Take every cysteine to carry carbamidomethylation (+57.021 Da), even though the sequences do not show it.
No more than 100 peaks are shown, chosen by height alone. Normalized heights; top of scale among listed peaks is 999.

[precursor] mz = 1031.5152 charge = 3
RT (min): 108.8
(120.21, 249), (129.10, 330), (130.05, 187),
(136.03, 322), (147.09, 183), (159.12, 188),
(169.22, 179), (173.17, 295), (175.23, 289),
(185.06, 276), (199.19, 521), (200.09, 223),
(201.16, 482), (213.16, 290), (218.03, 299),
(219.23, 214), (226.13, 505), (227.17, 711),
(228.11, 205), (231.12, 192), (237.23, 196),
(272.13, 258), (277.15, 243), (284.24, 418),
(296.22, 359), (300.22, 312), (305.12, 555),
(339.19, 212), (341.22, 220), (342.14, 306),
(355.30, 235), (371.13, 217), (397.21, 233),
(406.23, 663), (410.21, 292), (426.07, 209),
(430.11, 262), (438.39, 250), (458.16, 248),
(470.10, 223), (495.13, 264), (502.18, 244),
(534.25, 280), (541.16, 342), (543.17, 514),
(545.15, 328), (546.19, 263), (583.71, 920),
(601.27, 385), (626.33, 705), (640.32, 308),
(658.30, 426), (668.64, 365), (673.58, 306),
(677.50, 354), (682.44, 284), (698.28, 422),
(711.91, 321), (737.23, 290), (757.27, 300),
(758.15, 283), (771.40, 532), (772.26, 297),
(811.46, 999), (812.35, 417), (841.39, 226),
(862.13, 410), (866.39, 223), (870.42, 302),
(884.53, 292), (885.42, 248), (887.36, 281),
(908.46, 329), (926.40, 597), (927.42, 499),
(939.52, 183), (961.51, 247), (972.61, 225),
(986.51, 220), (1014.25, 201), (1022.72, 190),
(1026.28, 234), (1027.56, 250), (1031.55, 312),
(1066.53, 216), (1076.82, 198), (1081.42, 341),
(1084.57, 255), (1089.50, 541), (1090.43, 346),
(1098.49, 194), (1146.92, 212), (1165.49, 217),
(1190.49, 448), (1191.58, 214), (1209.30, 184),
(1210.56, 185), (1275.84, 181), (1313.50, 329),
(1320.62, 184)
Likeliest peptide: LIDSGDGLIVTVTSIAAFETYDGGAGYTSAK (prob. 0.99)
Mods: none; Chemical formula: C137H214N32O49; Calculated monoisotopic mass: 3091.5237 Da; Matched intensity: 36%; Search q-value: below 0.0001; From protein: Short-chain dehydrogenase/reductase SDR (MSMEI_0908, I7FEW0); Residues: 123-153; Protein's organism: Mycolicibacterium smegmatis; Order not fixed by the main ion series: S4-D6, V10-T11, V12-E19, G23-A25, G26-Y27
Fragment annotation: 811.46 [y9], 227.17 [b2], 626.33 [y6], 406.23 [y4], 926.40 [y10], 305.12 [y3], 1089.50 [y11], 771.40 [b8], 199.19 [a2], 1190.49 [y12], 658.30 [b7], 812.35 [y9 isotope], 601.27 [b6], 1090.43 [y11 isotope], 129.10 [y1-H2O], 136.03 [imm Y], 640.32 [b7-H2O], 342.14 [b3], 218.03 [y2], 772.26 [b8 isotope], 884.53 [b9], 1084.57 [b11], 120.21 [imm F], 866.39 [b9-H2O], 1066.53 [b11-H2O], 1191.58 [y12 isotope], 1209.30 [y24-H2O++], 147.09 [y1]

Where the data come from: The sample was taken from Mycolicibacterium smegmatis. Sample details: material: whole cells; medium: Middlebrook 7H9; time: mid-exponential phase (OD600 0.8); genotype: nagA deletion mutant. Cleaved with trypsin. Measurements were performed with Orbitrap Fusion as the instrument. Fragment tolerance: 0.5 m/z.